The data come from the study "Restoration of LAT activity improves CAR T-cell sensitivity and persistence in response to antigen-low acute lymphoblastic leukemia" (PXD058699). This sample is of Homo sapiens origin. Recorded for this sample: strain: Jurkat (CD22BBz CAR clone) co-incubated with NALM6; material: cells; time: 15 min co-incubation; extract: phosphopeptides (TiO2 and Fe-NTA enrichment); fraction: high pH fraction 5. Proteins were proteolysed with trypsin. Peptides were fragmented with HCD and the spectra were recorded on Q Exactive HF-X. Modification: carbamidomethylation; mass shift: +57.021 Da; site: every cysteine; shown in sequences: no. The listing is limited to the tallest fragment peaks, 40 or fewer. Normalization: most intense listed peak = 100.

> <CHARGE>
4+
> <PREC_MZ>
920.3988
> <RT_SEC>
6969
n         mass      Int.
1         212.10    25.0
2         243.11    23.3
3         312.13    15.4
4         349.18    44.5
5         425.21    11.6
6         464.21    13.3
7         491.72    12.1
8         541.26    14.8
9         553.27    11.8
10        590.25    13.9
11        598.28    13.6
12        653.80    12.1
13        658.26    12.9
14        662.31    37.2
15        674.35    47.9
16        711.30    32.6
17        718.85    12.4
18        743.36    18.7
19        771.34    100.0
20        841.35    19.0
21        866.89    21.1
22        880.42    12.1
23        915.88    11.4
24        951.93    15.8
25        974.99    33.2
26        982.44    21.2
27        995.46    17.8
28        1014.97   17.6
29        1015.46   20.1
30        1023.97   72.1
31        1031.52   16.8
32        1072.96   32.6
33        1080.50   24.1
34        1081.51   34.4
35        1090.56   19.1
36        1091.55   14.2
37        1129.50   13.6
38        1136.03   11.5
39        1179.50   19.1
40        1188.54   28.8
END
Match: SSHYGGS[Phospho]LPNVNQIGSGLAEFQS[Phospho]PLHS[Phospho]PLDSSR (0.80); alternatively SS[Phospho]HYGGSLPNVNQIGSGLAEFQS[Phospho]PLHS[Phospho]PLDSSR (0.05); alternatively S[Phospho]SHYGGSLPNVNQIGSGLAEFQS[Phospho]PLHS[Phospho]PLDSSR (0.05)
Source protein: CREB-regulated transcription coactivator 2 (CRTC2, Q53ET0) | Location: 64-96 | Observed mass: 3677.566 Da
Annotated peaks under the best match:
* 349.18 = y3
* 464.21 = y4
* 674.35 = y6
* 841.35 = y7
* 1188.54 = y10
* 915.88 = y15(2+)
* 1072.96 = y19(2+)
* 1129.50 = y20(2+)
* 312.13 = b3
* 1179.50 = b11
* 590.25 = b11(2+)
* 711.30 = b13(2+)
* 743.36 = y7-98
* 880.42 = y8-98
* 1090.56 = y10-98
* 866.89 = y15-98(2+)
* 995.46 = y18-98(2+)
* 1023.97 = y19-98(2+)
* 1080.50 = y20-98(2+)
* 658.26 = b7-98
* 771.34 = b8-98
* 982.44 = b10-98
* 491.72 = b10-98(2+)
* 1081.51 = b11-98
* 541.26 = b11-98(2+)
* 598.28 = b12-98(2+)
* 662.31 = b13-98(2+)
* 718.85 = b14-98(2+)
* 951.93 = b19-17(2+)
* 212.10 = int PN
* 243.11 = int NQ
* 425.21 = int PNVN
* 553.27 = int PNVNQ